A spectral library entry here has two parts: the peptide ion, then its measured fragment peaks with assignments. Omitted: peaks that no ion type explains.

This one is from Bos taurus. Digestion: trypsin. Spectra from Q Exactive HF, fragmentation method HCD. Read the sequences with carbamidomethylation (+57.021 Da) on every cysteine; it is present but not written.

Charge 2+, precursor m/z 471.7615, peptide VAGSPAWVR
"143.118","38" (a2)
"171.113","29" (b2)
"175.119","29" (y1)
"228.134","46" (b3)
"628.357","60" (y5)
"772.409","100" (y7)
"843.448","49" (y8)
How sure: near certain